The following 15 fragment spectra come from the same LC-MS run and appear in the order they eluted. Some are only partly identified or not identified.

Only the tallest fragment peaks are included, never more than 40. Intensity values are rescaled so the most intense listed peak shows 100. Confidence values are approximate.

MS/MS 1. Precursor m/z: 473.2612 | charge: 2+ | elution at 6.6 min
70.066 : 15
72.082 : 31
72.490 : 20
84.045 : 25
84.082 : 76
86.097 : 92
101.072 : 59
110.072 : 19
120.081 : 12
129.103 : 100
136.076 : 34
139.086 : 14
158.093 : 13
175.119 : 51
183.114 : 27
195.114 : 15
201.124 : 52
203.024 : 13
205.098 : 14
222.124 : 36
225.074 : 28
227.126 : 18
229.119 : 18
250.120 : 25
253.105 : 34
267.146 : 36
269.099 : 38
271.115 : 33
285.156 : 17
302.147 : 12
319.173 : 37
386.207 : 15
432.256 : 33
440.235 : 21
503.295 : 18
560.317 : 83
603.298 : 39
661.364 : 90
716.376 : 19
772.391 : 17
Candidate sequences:
1) [Formyl]-KQTGALSGR (moderate)
2) K[Formyl]QTGALSGR (very weak)
Species: Nitrospira moscoviensis
Ions assigned (best match):
ion	m/z
y1	175.119
y3	319.173
y4	432.256
y5	503.295
y6	560.317
y7	661.364
b2	285.156
b3	386.207
y1-NH3	158.093
y3-NH3	302.147
y8-NH3	772.391
b2-H2O	267.146
a1	129.103
internal LS-H2O	183.114
internal LS	201.124
immonium Q-NH3	84.045
immonium K-NH3	84.082
immonium L/I	86.097
immonium Q	101.072

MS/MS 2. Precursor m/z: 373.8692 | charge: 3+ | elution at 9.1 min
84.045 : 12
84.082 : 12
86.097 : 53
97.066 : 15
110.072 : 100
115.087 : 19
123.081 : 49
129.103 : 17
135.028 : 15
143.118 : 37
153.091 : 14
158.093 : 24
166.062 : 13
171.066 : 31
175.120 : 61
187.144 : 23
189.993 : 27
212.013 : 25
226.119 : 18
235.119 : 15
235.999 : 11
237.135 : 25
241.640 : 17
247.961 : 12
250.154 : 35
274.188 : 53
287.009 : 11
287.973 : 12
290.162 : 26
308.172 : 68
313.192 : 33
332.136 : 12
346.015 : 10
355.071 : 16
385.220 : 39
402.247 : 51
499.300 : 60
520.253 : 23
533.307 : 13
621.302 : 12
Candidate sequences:
1) AVHPDTPQVR (very strong)
Formula: C48H78N16O15
Share of listed intensity explained: 60%
Backbone bonds with an ion: 6 of 9
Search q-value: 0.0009
Species: Nitrospira moscoviensis
Ions assigned:
ion	m/z
y1	175.120
y2	274.188
y3	402.247
y4	499.300
y4++	250.154
b3	308.172
b5	520.253
b6	621.302
y1-NH3	158.093
y3-NH3	385.220
y4-NH3++	241.640
b3-H2O	290.162
a2	143.118
internal PQ	226.119
internal HP	235.119
internal VH	237.135
immonium Q-NH3	84.045
immonium H	110.072

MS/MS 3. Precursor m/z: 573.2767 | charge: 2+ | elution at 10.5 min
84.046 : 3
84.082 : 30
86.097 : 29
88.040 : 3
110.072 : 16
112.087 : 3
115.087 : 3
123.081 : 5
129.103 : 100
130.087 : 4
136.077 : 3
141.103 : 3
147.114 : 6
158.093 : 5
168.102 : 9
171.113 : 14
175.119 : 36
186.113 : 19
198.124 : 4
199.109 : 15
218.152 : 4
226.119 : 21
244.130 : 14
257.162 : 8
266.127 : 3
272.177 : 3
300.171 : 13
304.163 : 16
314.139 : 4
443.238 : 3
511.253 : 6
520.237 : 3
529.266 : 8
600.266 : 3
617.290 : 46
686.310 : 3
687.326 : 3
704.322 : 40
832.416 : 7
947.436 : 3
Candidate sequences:
1) [Formyl]-GLDKSPSEER (strong)
Formula: C46H76N14O20
Share of listed intensity explained: 56%
Backbone bonds with an ion: 7 of 9
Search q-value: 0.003
Species: Nitrospira moscoviensis
Ions assigned:
ion	m/z
y1	175.119
y2	304.163
y4	520.237
y5	617.290
y6	704.322
y7	832.416
y8	947.436
b2	199.109
b3	314.139
b5	529.266
y1-NH3	158.093
y5-NH3	600.266
y6-H2O	686.310
b5-H2O	511.253
a2	171.113
internal DK	244.130
immonium E-H2O	84.046
immonium K-NH3	84.082
immonium L/I	86.097
immonium D	88.040
immonium R-NH3	112.087

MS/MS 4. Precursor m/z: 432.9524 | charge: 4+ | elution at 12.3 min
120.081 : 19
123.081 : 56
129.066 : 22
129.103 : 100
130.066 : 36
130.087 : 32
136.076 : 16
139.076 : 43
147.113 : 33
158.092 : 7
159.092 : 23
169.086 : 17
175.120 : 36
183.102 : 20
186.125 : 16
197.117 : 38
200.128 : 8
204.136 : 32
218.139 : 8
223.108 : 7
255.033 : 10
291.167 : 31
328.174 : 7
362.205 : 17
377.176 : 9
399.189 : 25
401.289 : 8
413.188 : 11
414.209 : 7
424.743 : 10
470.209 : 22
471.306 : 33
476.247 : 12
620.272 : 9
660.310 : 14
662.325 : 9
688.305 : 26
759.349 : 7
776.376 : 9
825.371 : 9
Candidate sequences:
1) GATERD[Dehydrated]GFHNWNASGK (weak)
2) GAT[Dehydrated]ERDGFHNWNASGK (very weak)
3) GATE[Dehydrated]RDGFHNWNASGK (very weak)
Species: Nitrospira moscoviensis
Ions assigned (best match):
ion	m/z
y1	147.113
y2	204.136
y3	291.167
y4	362.205
y5	476.247
y6	662.325
y7	776.376
b2	129.066
y1-H2O	129.103
y1-NH3	130.087
y2-H2O	186.125
y7-NH3	759.349
immonium F	120.081
immonium W	159.092

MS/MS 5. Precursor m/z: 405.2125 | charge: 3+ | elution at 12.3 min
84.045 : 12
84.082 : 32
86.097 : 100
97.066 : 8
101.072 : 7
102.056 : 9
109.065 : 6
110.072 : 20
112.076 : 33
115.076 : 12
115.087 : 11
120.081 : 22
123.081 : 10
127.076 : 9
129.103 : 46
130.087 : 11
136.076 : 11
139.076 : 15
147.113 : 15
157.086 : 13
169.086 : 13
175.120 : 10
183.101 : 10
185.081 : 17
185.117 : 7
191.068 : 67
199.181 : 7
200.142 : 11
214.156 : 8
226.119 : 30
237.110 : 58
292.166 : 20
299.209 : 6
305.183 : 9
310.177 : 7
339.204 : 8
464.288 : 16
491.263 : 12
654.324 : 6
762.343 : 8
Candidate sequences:
1) PQIIGEEHYK (strong)
Formula: C55H84N14O17
Share of listed intensity explained: 46%
Backbone bonds with an ion: 5 of 9
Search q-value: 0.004
Species: Nitrospira moscoviensis
Ions assigned:
ion	m/z
y1	147.113
y2	310.177
y6	762.343
b2	226.119
b3	339.204
y1-H2O	129.103
y1-NH3	130.087
y2-H2O	292.166
immonium E-H2O	84.045
immonium K-NH3	84.082
immonium L/I	86.097
immonium Q	101.072
immonium E	102.056
immonium H	110.072
immonium Y	136.076

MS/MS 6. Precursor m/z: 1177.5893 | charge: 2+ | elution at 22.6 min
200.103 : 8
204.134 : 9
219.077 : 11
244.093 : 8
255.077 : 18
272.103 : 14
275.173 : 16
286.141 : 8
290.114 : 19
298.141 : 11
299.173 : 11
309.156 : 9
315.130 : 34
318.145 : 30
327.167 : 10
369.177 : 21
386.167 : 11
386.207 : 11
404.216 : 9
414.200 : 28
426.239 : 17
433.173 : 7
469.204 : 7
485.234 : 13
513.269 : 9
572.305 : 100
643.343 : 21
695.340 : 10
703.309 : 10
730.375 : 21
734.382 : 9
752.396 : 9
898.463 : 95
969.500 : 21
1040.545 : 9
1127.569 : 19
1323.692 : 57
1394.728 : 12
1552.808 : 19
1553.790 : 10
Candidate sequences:
1) AW[Dioxidation]VDAGAVSAAPVSAAPASAPAEAGK (strong)
Formula: C102H160N28O36
Share of listed intensity explained: 79%
Backbone bonds with an ion: 15 of 25
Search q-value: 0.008
Species: Nitrospira moscoviensis
Ions assigned:
ion	m/z
y2	204.134
y3	275.173
y4	404.216
y6	572.305
y7	643.343
y8	730.375
y10	898.463
y11	969.500
y12	1040.545
y13	1127.569
y15	1323.692
y16	1394.728
y18	1552.808
b2	290.114
b7	703.309
y4-H2O	386.207
b2-H2O	272.103
internal AGA	200.103
internal DAG	244.093
internal VDA	286.141
internal PAE	298.141
internal AGAV	299.173
internal DAGA	315.130
internal W[Dioxidation]V	318.145
internal SAAP	327.167
internal APAE	369.177
internal W[Dioxidation]VD	433.173

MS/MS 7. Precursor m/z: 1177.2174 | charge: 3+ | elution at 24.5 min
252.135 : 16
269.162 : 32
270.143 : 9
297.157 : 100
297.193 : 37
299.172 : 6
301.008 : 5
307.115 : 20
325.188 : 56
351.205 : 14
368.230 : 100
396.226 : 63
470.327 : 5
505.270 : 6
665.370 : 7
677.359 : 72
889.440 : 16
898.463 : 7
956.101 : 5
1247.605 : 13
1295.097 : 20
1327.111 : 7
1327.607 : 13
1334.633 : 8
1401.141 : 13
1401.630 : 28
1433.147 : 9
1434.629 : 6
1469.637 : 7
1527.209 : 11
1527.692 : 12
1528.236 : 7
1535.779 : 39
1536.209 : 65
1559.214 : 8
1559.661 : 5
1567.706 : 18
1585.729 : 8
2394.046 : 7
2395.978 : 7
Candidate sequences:
1) APGAVPTAPDGM[Oxidation]NASGSEGREAGVSPNFPDTSLSNR (weak)
Ions assigned:
ion	m/z
y6	677.359
y8	889.440
y11	1247.605
y12	1334.633
y26++	1327.111
y28++	1433.147
y31++	1567.706
b4	297.157
b5	396.226
b8	665.370
y26-CH4SO++	1295.097
y28-CH4SO++	1401.141
y31-NH3++	1559.214
a4	269.162
a5	368.230
internal PTA-H2O	252.135
internal PTA	270.143
internal PGAV	325.188
y26++ iso1	1327.607

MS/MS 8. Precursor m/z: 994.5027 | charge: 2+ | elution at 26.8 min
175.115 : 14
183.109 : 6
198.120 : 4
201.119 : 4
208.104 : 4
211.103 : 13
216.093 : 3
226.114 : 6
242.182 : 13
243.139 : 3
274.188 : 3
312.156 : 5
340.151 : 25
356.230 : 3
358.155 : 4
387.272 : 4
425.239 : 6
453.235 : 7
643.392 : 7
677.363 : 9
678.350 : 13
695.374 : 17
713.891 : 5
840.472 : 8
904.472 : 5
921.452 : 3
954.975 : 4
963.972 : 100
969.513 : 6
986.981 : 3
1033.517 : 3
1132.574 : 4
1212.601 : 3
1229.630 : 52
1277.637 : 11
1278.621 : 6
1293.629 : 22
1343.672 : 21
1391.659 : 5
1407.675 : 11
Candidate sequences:
1) E[Dehydrated]VELKNPYENM[Oxidation]GAQLVR (weak)
2) EVE[Dehydrated]LKNPYENM[Oxidation]GAQLVR (very weak)
Species: Nitrospira moscoviensis
Ions assigned (best match):
ion	m/z
y2	274.188
y3	387.272
y6	643.392
y8	904.472
y9	1033.517
y11	1293.629
y12	1407.675
b3	340.151
b4	453.235
b6	695.374
y8-CH4SO	840.472
y9-CH4SO	969.513
y10-CH4SO	1132.574
y11-CH4SO	1229.630
y12-CH4SO	1343.672
b6-H2O	677.363
b6-NH3	678.350
a3	312.156
a4	425.239
internal LKN	356.230

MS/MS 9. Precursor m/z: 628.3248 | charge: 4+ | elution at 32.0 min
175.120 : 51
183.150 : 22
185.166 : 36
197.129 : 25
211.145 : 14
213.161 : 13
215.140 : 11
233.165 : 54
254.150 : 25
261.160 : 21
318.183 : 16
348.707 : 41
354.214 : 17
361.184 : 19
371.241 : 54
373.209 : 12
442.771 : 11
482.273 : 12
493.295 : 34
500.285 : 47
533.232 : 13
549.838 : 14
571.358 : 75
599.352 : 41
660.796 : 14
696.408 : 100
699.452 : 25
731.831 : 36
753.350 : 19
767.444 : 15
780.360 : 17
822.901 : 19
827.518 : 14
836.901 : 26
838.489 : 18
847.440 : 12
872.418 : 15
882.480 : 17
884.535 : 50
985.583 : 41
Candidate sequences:
1) FLGVAAEEPAPAEAAPLAAPVEPVR with a potassium ion in place of a proton (+37.956 Da); the site is not settled (weak)
Ions assigned:
ion	m/z
y1	175.120
y3	371.241
y4	500.285
y5	599.352
y6	696.408
y6++	348.707
y7	767.444
y8	838.489
y17++	847.440
b2	261.160
b3	318.183
y3-NH3	354.214
y4-H2O	482.273
a2	233.165
internal PL-CO	183.150
internal PV	197.129
internal PL	211.145

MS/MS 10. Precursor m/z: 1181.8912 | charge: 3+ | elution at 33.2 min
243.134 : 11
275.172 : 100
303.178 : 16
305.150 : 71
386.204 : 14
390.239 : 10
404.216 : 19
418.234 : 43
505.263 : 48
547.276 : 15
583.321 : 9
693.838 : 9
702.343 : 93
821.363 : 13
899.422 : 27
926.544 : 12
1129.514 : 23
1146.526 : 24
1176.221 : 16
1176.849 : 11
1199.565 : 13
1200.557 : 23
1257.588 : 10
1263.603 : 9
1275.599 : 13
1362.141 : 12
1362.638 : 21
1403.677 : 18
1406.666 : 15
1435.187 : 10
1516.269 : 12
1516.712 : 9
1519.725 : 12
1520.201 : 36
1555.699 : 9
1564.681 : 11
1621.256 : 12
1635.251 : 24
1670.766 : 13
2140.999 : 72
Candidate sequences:
1) [Formyl]-YLIEEGGIDRTMISAGGYADTRPVESNDTEAGK (very weak)
Ions assigned:
ion	m/z
y3	275.172
y4	404.216
y5	505.263
y8	821.363
y11	1146.526
y13	1403.677
y13++	702.343
y24++	1263.603
b2	305.150
b3	418.234
b4	547.276
b12	1406.666
b20	2140.999
b22++	1199.565
b25++	1362.141
b28++	1520.201
b30++	1635.251
b31++	1670.766
y4-H2O	386.204
y11-NH3	1129.514
a3	390.239
parent-NH3+++	1176.221
internal IE	243.134
b25++ iso1	1362.638

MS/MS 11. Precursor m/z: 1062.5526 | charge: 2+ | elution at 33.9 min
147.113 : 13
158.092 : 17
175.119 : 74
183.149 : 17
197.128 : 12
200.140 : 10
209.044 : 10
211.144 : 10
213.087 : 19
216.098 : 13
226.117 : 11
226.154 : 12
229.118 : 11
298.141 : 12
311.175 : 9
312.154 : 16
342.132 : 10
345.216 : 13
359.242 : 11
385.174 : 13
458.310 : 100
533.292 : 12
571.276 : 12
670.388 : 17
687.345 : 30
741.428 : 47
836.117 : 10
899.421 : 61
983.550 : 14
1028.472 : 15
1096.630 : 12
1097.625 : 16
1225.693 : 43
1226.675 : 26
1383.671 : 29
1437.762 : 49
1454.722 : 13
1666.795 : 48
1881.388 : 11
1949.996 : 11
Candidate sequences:
1) [Formyl]-SLSSQRPDELLEAPDVLAR (strong)
Formula: C90H150N26O33
Share of listed intensity explained: 80%
Backbone bonds with an ion: 10 of 18
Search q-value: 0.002
Species: Nitrospira moscoviensis
Ions assigned:
ion	m/z
y1	175.119
y3	359.242
y4	458.310
y6	670.388
y7	741.428
y9	983.550
y10	1096.630
y11	1225.693
y13	1437.762
b2	229.118
b6	687.345
b8	899.421
b9	1028.472
b10++	571.276
b12	1383.671
b13	1454.722
b15	1666.795
b18	1949.996
y1-NH3	158.092
b3-H2O	298.141
b4-H2O	385.174
internal PD	213.087
internal SQ	216.098
internal PDV	312.154
internal PDE	342.132
y10 iso1	1097.625

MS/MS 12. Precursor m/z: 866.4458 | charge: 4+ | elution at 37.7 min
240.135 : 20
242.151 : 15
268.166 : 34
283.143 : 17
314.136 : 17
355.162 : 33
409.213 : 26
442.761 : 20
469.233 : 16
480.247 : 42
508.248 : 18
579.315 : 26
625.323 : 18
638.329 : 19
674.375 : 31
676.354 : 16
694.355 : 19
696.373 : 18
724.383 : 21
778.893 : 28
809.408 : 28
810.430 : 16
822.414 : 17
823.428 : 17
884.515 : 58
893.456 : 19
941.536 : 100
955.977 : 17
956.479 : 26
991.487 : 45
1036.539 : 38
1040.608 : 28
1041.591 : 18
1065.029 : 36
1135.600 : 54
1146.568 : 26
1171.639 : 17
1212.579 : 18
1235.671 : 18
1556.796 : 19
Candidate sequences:
1) SFREILD[Dehydrated]GKYDHLPEQAFYMVGPIEEVVAK (very weak)
2) SFREILDGKYD[Dehydrated]HLPEQAFYMVGPIEEVVAK (very weak)
Ions assigned (best match):
ion	m/z
y6	674.375
y8	884.515
y8++	442.761
y9	941.536
y10	1040.608
y11	1171.639
b13	1556.796
b13++	778.893
b16++	955.977
b17++	991.487
b18++	1065.029
b19++	1146.568
internal GPI	268.166
internal D[Dehydrated]GK	283.143
internal PEQ	355.162
internal PIEE	469.233
b16++ iso1	956.479

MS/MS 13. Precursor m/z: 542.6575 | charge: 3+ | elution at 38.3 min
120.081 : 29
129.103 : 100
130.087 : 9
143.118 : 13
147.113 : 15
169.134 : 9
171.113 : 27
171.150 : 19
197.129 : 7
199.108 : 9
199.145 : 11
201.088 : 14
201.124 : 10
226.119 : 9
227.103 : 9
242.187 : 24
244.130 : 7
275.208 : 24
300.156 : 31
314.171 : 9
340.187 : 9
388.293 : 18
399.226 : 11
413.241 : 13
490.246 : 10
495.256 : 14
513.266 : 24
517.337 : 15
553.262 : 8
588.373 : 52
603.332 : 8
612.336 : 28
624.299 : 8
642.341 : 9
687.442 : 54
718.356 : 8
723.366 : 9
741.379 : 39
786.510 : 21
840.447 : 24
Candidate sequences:
1) [Formyl]-GIDKAVEVVVAELKK (strong)
Formula: C73H128N18O23
Share of listed intensity explained: 81%
Backbone bonds with an ion: 11 of 14
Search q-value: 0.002
Species: Nitrospira moscoviensis
Ions assigned:
ion	m/z
y1	147.113
y2	275.208
y3	388.293
y4	517.337
y5	588.373
y6	687.442
y7	786.510
b2	199.108
b5	513.266
b6	612.336
b7	741.379
b8	840.447
y1-H2O	129.103
y1-NH3	130.087
b5-H2O	495.256
b7-H2O	723.366
a2	171.113
internal VV-CO	171.150
internal VV	199.145
internal AE	201.088
internal LK	242.187
internal DK	244.130
internal AVE	300.156
internal AEL	314.171
internal AVEV	399.226
internal VAEL	413.241

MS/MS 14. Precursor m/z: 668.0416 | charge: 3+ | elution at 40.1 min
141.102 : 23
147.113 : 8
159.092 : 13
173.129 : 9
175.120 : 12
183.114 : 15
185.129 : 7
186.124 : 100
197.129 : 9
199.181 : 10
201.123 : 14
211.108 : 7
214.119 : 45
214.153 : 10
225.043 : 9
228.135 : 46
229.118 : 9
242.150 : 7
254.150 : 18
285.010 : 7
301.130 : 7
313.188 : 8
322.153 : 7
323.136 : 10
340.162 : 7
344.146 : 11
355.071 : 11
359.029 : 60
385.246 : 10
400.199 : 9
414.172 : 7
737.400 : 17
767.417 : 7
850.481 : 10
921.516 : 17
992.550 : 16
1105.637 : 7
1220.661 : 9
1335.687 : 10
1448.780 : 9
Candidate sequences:
1) [Carbamidomethyl]-GVVQILDDLAALAYREAK (moderate)
Ions assigned:
ion	m/z
y1	147.113
y6	737.400
y7	850.481
y8	921.516
y9	992.550
y10	1105.637
y11	1220.661
y12	1335.687
y13	1448.780
b2	214.119
b3	313.188
y2-NH3	201.123
a2	186.124
internal LA	185.129
internal QI-CO	214.153
internal VQ	228.135
internal LD	229.118
internal QI	242.150
internal LDD	344.146

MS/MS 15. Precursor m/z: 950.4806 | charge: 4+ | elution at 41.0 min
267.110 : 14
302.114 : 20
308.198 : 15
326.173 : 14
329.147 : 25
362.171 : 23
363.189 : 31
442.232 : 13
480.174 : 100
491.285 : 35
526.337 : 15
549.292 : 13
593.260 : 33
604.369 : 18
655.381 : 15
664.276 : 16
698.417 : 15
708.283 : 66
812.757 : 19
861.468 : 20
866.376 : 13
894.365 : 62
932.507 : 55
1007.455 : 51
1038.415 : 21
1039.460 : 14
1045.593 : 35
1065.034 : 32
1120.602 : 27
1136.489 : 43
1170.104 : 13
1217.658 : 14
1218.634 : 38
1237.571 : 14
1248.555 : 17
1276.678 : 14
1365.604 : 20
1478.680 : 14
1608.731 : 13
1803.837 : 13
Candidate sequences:
1) TDHYFPNYPLLPPLPGSFLLFFEPGRFWASDR picked at isotope +2 (weak)
Ions assigned:
ion	m/z
y18++	1065.034
y20++	1170.104
y21++	1218.634
y21+++	812.757
b5	664.276
b8	1038.415
b10	1248.555

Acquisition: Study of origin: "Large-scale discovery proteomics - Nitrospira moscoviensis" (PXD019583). The biological material was derived from Nitrospira moscoviensis. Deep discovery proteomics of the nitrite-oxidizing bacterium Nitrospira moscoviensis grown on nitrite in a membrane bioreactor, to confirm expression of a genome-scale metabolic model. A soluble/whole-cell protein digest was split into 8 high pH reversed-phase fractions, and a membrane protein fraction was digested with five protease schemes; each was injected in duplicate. Recorded for this sample: strain: M-1; genome: NZ_CP011801.1; material: cells; medium: NOB mineral salts medium with nitrite; setting: membrane bioreactor, steady state; extract: membrane protein fraction (DDM solubilised). The peptides come from proteins digested with trypsin. The instrument was Q Exactive.